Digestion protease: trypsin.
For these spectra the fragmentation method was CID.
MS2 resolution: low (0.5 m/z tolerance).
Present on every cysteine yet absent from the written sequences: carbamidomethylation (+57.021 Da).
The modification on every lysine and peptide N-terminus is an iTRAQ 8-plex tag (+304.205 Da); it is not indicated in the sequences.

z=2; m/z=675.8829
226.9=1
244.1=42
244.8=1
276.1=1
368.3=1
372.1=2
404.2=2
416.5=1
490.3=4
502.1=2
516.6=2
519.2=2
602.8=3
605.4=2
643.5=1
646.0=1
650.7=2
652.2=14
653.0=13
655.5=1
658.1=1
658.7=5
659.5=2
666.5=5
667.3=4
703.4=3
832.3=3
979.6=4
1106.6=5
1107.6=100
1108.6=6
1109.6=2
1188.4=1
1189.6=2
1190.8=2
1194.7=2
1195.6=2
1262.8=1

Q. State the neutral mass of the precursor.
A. Result 1349.751 Da; calc: (m/z − 1.00728) × 2.

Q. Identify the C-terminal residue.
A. That is glutamine (Q).

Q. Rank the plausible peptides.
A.
#1 VTVVEFQPQ (confidence 0.99)

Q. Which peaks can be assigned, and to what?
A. y2 at 244.1; y3 at 372.1; b1 at 404.2; y4 at 519.2; b4 at 703.4; b6 at 979.6; b7 at 1107.6; b7 isotope at 1108.6

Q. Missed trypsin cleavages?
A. Count: 0.

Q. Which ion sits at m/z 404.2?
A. The m/z 404.2 peak is b1, meaning the first residue (V), charge 1+.

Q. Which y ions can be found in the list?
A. y2, y3 and y4.

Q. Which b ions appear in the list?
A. b1, b4, b6 and b7.